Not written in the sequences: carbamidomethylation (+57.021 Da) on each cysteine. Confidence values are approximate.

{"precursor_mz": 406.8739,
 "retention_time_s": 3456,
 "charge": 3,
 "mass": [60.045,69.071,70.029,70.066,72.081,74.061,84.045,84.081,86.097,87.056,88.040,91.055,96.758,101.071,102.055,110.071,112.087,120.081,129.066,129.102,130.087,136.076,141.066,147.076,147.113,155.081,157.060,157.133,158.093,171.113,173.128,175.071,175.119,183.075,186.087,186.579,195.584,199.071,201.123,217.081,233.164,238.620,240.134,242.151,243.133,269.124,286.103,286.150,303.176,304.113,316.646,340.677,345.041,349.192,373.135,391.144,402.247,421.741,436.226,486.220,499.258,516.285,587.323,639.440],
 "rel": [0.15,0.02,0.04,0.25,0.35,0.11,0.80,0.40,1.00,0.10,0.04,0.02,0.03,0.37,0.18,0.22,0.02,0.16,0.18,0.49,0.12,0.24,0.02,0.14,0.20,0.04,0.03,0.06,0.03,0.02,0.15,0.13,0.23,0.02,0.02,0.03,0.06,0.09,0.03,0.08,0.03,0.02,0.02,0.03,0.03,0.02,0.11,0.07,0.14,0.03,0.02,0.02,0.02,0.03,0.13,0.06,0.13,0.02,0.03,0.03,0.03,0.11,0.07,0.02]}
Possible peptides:
* SSESLQANVQR [almost certain]
Modifications: none | Chemical formula: C48H83N17O20 | Calculated mass: 1217.6000 Da | Matched intensity: 56% | Precursor neutral mass: 1217.600 Da | Stretches of unproven order: L5-Q6
What each peak is: 60.045 = a1, 72.081 = imm(V), 84.045 = imm(E-18), 86.097 = imm(L/I), 87.056 = imm(N), 101.071 = imm(Q), 102.055 = imm(E), 112.087 = imm(R-17), 147.076 = a2, 157.060 = b2-18, 158.093 = y1-17, 175.071 = b2, 175.119 = y1, 286.103 = b3-18, 286.150 = y2-17, 303.176 = y2, 304.113 = b3, 373.135 = b4-18, 391.144 = b4, 402.247 = y3, 486.220 = b5-18, 499.258 = y4-17, 516.285 = y4, 587.323 = y5

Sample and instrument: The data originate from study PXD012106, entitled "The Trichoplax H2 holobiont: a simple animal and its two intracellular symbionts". In terms of species, the sample is from Trichoplax sp. H2. Proteins were subjected to digestion with trypsin. MS instrument: Q Exactive | fragmentation: HCD.